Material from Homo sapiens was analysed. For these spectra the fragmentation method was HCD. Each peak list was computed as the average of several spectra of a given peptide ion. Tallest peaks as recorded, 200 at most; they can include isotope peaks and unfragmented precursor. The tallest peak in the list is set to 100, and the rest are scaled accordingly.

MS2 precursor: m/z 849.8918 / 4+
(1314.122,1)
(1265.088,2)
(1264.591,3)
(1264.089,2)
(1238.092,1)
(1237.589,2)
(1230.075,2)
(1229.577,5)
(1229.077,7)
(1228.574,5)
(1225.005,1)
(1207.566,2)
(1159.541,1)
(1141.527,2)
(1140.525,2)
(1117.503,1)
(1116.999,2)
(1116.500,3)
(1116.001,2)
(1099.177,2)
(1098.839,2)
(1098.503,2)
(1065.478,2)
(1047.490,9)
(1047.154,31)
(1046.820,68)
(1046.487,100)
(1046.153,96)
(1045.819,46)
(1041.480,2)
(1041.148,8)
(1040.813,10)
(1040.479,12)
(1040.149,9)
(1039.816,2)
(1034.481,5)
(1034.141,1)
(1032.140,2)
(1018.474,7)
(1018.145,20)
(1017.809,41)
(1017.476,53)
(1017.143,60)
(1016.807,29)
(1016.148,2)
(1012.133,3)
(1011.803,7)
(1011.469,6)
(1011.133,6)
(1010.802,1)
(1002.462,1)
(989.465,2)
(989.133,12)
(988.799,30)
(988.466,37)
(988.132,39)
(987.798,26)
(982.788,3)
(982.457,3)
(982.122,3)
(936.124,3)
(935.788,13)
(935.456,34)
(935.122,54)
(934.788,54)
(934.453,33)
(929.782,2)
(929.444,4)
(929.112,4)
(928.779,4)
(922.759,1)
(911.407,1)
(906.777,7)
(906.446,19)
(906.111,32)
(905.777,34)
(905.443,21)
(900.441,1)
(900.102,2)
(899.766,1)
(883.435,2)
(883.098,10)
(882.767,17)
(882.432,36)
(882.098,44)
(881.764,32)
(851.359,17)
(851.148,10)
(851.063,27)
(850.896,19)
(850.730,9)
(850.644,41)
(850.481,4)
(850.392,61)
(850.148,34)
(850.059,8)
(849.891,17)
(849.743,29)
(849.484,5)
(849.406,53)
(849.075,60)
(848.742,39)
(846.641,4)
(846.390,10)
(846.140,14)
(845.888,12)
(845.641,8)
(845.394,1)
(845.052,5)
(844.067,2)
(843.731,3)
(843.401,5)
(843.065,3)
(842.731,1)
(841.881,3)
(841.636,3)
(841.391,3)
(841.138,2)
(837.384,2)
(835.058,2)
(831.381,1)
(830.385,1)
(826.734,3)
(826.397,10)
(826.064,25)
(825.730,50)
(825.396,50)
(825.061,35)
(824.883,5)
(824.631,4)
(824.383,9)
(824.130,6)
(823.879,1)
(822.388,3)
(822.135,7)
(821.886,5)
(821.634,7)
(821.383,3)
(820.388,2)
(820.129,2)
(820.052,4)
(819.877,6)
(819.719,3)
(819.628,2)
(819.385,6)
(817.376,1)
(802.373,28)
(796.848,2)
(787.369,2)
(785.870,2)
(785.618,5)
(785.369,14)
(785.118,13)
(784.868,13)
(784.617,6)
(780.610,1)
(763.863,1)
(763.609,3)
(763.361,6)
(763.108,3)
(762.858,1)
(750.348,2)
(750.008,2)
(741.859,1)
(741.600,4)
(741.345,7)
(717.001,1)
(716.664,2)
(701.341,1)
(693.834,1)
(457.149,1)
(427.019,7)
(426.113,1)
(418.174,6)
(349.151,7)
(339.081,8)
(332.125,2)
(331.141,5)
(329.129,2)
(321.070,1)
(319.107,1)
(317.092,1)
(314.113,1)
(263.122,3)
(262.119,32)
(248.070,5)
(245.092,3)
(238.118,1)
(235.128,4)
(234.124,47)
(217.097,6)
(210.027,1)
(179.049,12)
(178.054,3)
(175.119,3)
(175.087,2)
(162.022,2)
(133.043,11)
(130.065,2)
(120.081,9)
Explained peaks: y28³⁺ M+2 (1046.49), y28³⁺ M+1 (1046.15), y28³⁺ M+3 (1046.82), p⁴⁺ M+2 (850.39), y27³⁺ M+1 (1017.14), y25³⁺ M+2 (935.12), y25³⁺ M+1 (934.79), y27³⁺ M+2 (1017.48), y21³⁺ M+1 (825.40), y21³⁺ M+2 (825.73), a2 (234.12), y28³⁺ (1045.82), y23³⁺ M+1 (882.10), p⁴⁺ M+3 (850.64), y27³⁺ M+3 (1017.81), y26³⁺ M+1 (988.13), y26³⁺ M+2 (988.47), y23³⁺ M+2 (882.43), y21³⁺ (825.06), p⁴⁺ M+1 (850.15), y24³⁺ M+1 (905.78), y25³⁺ M+3 (935.46), y25³⁺ (934.45), b2 (262.12), y23³⁺ (881.76), y24³⁺ M+2 (906.11), y26³⁺ M+3 (988.80), y27³⁺ (1016.81), y26³⁺ (987.80), y21³⁺ M+3 (826.06), y24³⁺ (905.44), y24³⁺ M+3 (906.45), p⁴⁺ (849.89), y23³⁺ M+3 (882.77), p-NH3⁴⁺ M+2 (846.14), y28⁴⁺ M+3 (785.37), y28⁴⁺ M+1 (784.87), y28⁴⁺ M+2 (785.12), p-NH3⁴⁺ M+1 (845.89), imm C(cam) (133.04), p-NH3⁴⁺ M+3 (846.39), imm F (120.08), p-NH3⁴⁺ (845.64), b3 (349.15), y27⁴⁺ M+2 (763.36), y28⁴⁺ (784.62), b4-H2O (418.17), y14-NH3²⁺ (821.89), b3-H2O (331.14), internal-SC(cam) (248.07), a2 M+1 (235.13), y27⁴⁺ M+1 (763.11), y14-NH3²⁺ M+1 (822.39), y27⁴⁺ M+3 (763.61), y14-H2O²⁺ (821.38), y22-NH3²⁺ M+1 (1264.59), y1 (175.12), b2-NH3 (245.09), b2 M+1 (263.12), y19-NH3²⁺ M+1 (1116.50), y19³⁺ M+1 (750.35), y19³⁺ (750.01), y22-NH3²⁺ (1264.09), y9-NH3 (1140.53), y22-NH3²⁺ M+2 (1265.09), y19-NH3²⁺ (1116.00), b3-NH3 (332.13), y18-NH3²⁺ (1065.48), y19-NH3²⁺ M+2 (1117.00), y9-NH3 M+1 (1141.53), y27⁴⁺ (762.86), y19-NH3²⁺ M+3 (1117.50), y14²⁺ (830.39), y12²⁺ (693.83), internal-C(cam)SA (319.11), internal-C(cam)C(cam) (321.07), y13-NH3²⁺ (741.86)
Call: NFSSC(cam)SAVAPKTGNRC(cam)C(cam)ISAAPYRGVSC(cam)YR 90%
Modifications: carbamidomethylation on C5, carbamidomethylation on C16, carbamidomethylation on C17 and carbamidomethylation on C28 | Chemical formula: C140H222N46O45S4 | Matched intensity: 68% | Backbone bonds with an ion: 11 of 29 | Protein: Keratin, type II cuticular Hb5 (KRT85, P78386) | Species: Homo sapiens